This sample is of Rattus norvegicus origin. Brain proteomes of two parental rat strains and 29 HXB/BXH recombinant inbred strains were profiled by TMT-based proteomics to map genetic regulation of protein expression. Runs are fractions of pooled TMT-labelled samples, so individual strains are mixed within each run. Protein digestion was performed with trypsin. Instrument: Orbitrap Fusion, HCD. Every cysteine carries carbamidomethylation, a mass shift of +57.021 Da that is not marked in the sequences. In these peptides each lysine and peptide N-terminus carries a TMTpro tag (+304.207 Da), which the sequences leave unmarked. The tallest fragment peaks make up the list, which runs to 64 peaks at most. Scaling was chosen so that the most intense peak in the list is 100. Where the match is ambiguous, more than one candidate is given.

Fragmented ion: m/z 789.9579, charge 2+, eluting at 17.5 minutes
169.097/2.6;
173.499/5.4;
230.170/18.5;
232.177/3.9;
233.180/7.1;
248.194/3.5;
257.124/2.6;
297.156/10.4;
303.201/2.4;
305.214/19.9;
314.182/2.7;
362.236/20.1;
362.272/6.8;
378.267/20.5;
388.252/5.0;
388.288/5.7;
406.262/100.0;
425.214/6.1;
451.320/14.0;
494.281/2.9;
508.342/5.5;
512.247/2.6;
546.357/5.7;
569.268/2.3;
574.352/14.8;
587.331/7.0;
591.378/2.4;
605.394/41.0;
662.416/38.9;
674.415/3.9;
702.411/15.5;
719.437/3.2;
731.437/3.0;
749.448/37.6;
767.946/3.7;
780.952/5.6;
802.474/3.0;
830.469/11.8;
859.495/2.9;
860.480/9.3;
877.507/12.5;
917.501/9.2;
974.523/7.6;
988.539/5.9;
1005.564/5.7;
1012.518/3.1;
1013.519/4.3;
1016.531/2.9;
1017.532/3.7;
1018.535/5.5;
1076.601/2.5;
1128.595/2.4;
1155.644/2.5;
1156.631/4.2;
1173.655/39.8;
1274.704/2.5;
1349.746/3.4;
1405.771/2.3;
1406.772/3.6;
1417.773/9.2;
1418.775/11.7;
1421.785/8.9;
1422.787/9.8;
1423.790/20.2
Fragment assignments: 451.320 = y_1 +K, 508.342 = y_2 +G, 605.394 = y_3 +P, 662.416 = y_4 +G, 749.448 = y_5 +S, 877.507 = y_6 +Q, 1005.564 = y_7 +Q, 1076.601 = y_8 +A, 1173.655 = y_9 +P, 587.331 = y_9++, 406.262 = b_1 +T, 574.352 = b_3 +PA, 702.411 = b_4 +Q, 830.469 = b_5 +Q, 917.501 = b_6 +S, 974.523 = b_7 +G, 1128.595 = b_9 +PG, 731.437 = y_5-H2O, 859.495 = y_6-H2O, 860.480 = y_6-NH3, 988.539 = y_7-NH3, 494.281 = y_7-H2O++, 1155.644 = y_9-H2O, 1156.631 = y_9-NH3, 378.267 = a_1, 546.357 = a_3, 674.415 = a_4, 802.474 = a_5, 780.952 = parent-H2O++, 169.097 = int(PA), 257.124 = int(QQ), 297.156 = int(PAQ), 425.214 = int(PAQQ), 512.247 = int(PAQQS), 569.268 = int(PAQQSG), 305.214 = tag ion
Interpretation: TPAQQSGPGK - 99%
PTMs: only the fixed ones
Chemical formula: C56[13C]14H117N15[15N]4O21
Monoisotopic mass: 1577.9023 Da
Matched intensity: 73%
Source protein: Protein piccolo (Pclo, Q9JKS6)
Location: 375-384
Taxon: Rattus norvegicus
Precursor neutral mass: 1577.901 Da
Residues whose order the peaks leave open: none